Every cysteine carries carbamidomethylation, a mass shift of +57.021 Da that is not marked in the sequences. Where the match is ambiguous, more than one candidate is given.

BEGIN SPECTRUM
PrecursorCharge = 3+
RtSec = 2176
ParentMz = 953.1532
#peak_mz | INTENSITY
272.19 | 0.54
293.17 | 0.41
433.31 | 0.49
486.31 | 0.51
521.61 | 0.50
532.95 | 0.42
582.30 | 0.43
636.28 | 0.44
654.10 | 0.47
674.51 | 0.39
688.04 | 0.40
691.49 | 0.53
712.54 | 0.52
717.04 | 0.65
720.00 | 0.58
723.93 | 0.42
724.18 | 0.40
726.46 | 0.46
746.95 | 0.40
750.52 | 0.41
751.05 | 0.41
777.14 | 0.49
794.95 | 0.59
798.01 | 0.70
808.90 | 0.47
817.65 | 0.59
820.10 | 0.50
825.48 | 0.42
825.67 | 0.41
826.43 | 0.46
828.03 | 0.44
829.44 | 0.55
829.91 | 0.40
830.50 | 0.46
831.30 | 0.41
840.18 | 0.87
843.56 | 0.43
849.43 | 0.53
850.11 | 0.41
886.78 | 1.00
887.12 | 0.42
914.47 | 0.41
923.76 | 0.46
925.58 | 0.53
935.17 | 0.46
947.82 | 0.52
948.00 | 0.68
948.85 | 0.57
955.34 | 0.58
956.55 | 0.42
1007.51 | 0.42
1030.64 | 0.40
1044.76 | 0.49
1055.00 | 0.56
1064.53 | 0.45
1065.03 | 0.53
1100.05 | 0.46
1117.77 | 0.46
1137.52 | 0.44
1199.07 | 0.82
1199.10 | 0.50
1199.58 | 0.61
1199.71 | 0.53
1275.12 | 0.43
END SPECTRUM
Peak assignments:
* 829.44 = b(15)++
* 914.47 = b(17)++
* 1030.64 = y(9)
* 1065.03 = y(19)++
* 1100.05 = b(21)++
* 1199.07 = y(22)++
* 1275.12 = b(24)++
First choice: SILFPNGVKICPDESVAEAVANHVKY, more likely than not, 80% or none of these, less likely, 20%
Neutral mass: 2856.438 Da

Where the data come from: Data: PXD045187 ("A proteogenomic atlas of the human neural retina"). Sample from Homo sapiens. Recorded for this sample: material: neural retina; clinical group: healthy (no visual impairment). Protease for the digest: chymotrypsin. Instrument | timsTOF Pro 2. The fragment scans are low resolution (about ±0.5 m/z).